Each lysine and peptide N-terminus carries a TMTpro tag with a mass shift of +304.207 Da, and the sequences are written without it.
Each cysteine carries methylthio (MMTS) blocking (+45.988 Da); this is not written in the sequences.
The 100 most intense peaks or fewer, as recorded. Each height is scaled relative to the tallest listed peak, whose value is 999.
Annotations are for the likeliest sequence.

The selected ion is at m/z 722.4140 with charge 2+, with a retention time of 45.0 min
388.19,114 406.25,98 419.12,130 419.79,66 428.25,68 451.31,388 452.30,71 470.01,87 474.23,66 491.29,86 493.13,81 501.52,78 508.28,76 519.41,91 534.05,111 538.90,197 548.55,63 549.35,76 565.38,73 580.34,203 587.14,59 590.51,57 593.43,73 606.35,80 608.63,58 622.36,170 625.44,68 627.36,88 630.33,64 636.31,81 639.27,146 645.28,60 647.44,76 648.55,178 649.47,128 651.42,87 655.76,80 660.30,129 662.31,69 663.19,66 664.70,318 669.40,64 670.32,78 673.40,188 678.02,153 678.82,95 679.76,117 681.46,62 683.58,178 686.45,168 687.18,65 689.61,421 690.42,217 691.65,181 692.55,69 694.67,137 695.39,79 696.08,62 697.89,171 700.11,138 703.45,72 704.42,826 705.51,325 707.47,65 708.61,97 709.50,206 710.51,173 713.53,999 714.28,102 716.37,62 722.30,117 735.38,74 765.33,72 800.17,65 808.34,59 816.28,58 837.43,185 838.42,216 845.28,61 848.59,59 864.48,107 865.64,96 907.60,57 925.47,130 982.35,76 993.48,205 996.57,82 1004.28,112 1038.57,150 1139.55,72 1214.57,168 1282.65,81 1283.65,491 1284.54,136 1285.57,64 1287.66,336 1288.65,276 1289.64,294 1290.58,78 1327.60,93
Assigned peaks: 406.25: b1, 419.79: y4++, 451.31: y1, 452.30: y1 iso1, 491.29: a2, 519.41: b2, 580.34: y2, 606.35: b3, 709.50: y3, 713.53: parent-H2O++, 735.38: b4, 838.42: y4, 864.48: b5, 925.47: y5, 993.48: b6, 1038.57: y6
Best hit: TLSEEEK
Confidence: about even, 50%
Runners-up: TISEEEK (about even, 50%)

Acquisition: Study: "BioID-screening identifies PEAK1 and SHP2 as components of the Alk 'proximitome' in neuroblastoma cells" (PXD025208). The sample under study is from Homo sapiens. Protease for the digest: trypsin. MS instrument: Orbitrap Fusion Lumos | fragmentation: CID. Fragment m/z values are accurate only to about 0.5.